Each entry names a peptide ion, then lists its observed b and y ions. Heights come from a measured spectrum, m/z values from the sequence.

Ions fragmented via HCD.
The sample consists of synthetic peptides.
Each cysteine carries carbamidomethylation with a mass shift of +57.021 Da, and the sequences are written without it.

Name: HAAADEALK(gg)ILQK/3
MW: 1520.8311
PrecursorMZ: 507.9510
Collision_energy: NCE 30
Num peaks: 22
147.113 74 y1+
209.103 26 b2+
275.171 24 y2+
280.140 10 b3+
298.127 8 b6++
333.646 6 b7++
351.178 14 b4+
372.242 10 y5++
388.255 34 y3+
428.784 13 y6++
466.204 35 b5+
501.340 54 y4+
511.257 6 b9++
567.799 3 b10++
595.247 74 b6+
624.341 4 b11++
666.284 100 b7+
743.477 78 y5+
779.368 47 b8+
856.561 28 y6+
927.599 8 y7+
1021.506 4 b9+

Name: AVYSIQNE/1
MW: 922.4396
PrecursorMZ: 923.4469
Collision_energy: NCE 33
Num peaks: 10
148.060 17 y1+
171.113 100 b2+
262.103 39 y2+
334.176 68 b3+
390.162 49 y3+
421.208 95 b4+
503.246 10 y4+
534.292 7 b5+
662.351 5 b6+
753.341 5 y6+

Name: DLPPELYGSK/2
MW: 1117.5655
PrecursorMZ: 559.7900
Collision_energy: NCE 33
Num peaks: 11
147.113 11 y1+
229.118 6 b2+
234.145 2 y2+
291.166 2 y3+
397.208 14 y7++
445.735 100 y8++
454.230 3 y4+
567.314 3 y5+
696.356 3 y6+
793.409 26 y7+
890.462 19 y8+

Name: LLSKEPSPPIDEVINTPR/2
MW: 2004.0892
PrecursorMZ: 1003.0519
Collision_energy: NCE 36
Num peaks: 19
175.119 10 y1+
227.175 21 b2+
272.172 9 y2+
314.207 4 b3+
373.219 4 y3+
442.302 8 b4+
487.262 7 y4+
571.345 43 b5+
577.314 4 y10++
600.346 6 y5+
625.841 31 y11++
699.415 8 y6+
828.457 37 y7+
943.484 10 y8+
1153.621 13 y10+
1250.674 38 y11+
1337.706 8 y12+
1434.759 100 y13+
1563.801 7 y14+

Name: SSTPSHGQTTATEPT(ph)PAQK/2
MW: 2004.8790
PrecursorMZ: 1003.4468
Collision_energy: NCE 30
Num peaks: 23
147.113 3 y1+
275.171 10 y2+
443.261 100 y4+
597.263 17 b6+
654.284 7 b7+
721.328 43 y6+
773.849 11 y14++
782.343 15 b8+
850.371 4 y7+
865.891 68 y16++
883.390 9 b9+
916.415 15 y17++
930.394 9 b18++
951.418 8 y8+
984.438 7 b10+
1022.455 9 y9+
1055.475 11 b11+
1123.503 9 y10+
1156.523 11 b12+
1224.551 10 y11+
1285.566 62 b13+
1409.631 12 y13+
1563.632 4 b15+